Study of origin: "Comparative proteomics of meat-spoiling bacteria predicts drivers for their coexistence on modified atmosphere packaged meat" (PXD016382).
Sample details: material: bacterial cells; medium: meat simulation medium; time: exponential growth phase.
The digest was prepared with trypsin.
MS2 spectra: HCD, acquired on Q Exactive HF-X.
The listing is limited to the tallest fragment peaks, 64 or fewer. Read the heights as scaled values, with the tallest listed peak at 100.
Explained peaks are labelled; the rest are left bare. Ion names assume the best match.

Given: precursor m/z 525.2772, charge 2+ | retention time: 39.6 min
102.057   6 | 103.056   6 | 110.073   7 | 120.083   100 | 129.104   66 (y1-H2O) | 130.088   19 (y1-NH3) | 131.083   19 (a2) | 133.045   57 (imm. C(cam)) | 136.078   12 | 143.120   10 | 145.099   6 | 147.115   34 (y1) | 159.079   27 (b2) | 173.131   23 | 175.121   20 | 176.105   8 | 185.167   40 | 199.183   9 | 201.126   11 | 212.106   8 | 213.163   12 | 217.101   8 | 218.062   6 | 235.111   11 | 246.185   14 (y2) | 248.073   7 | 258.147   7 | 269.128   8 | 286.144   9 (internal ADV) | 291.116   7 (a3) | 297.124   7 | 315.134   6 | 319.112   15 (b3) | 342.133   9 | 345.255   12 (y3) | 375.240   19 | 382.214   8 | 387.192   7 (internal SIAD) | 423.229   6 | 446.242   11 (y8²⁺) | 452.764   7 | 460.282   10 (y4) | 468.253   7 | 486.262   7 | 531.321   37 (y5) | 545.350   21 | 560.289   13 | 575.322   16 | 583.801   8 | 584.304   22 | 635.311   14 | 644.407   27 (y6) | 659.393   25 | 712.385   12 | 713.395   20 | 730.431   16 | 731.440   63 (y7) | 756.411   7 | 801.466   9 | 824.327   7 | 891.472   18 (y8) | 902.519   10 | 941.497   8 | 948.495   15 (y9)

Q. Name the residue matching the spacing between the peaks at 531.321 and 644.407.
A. Gap 113.086: leucine or isoleucine (L/I), residue mass 113.084.

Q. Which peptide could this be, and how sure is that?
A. TGC[Carbamidomethyl]SIADVVK
Posterior probability: 99%